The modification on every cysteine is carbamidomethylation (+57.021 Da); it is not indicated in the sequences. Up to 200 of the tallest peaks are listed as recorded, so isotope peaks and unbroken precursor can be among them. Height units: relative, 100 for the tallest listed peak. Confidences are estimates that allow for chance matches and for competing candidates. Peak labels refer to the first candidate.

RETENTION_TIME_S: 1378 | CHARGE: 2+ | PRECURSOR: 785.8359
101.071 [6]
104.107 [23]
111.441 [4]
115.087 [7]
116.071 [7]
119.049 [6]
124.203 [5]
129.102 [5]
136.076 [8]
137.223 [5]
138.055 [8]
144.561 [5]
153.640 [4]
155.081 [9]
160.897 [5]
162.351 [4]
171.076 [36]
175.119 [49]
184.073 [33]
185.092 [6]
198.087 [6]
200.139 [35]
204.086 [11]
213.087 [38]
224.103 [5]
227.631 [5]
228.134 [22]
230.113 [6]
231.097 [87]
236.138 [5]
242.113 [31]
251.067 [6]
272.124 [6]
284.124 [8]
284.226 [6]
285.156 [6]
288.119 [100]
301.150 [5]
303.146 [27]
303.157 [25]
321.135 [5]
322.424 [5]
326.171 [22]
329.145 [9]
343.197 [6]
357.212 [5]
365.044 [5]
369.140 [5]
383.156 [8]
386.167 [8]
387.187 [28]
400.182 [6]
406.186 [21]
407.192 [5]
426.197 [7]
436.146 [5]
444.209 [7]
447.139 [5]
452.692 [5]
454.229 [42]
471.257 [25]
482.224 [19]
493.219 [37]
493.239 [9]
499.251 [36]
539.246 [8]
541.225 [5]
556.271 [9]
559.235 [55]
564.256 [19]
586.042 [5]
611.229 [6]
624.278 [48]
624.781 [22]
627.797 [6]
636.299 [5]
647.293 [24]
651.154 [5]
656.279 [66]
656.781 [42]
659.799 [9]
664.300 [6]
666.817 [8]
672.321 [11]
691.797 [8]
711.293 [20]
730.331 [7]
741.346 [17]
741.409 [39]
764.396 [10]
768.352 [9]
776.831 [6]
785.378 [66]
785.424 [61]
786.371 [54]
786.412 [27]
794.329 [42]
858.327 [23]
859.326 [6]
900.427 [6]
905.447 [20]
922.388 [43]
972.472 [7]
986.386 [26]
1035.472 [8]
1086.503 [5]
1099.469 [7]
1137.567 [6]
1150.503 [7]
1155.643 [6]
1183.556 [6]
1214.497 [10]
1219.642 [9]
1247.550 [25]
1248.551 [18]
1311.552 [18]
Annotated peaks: 175.119 (y1) | 406.186 (y3) | 493.219 (y4) | 564.256 (y5) | 711.293 (y6) | 858.327 (y7) | 986.386 (y8) | 1099.469 (y9) | 1214.497 (y10) | 1311.552 (y11) | 656.279 (y11++) | 691.797 (y12++) | 647.293 (y6-CH4SO) | 794.329 (y7-CH4SO) | 922.388 (y8-CH4SO) | 1035.472 (y9-CH4SO) | 1150.503 (y10-CH4SO) | 1247.550 (y11-CH4SO) | 624.278 (y11-CH4SO++) | 659.799 (y12-CH4SO++) | 171.076 (b2-H2O) | 242.113 (b3-H2O) | 776.831 (precursor-H2O++) | 230.113 (ASA internal) | 284.124 (APD internal) | 326.171 (PDL internal) | 454.229 (PDLQ internal) | 101.071 (immonium Q) | 407.192 (y3 isotope) | 624.781 (y11-CH4SO++ isotope) | 656.781 (y11++ isotope) | 859.326 (y7 isotope) | 1248.551 (y11-CH4SO isotope)
Candidate: STAPDLQM(+15.99)M(+15.99)ASACR, 99%
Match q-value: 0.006; Source protein: Vitellogenin-1 (VTG1, P87498); Position in protein: 597-610; Taxon: Gallus gallus; Order not fixed by the main ion series: S1-T2, A12-C13

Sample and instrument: Experimental condition: material: paint reconstruction (mock-up). Protein cleavage by trypsin. Fragmentation method: HCD.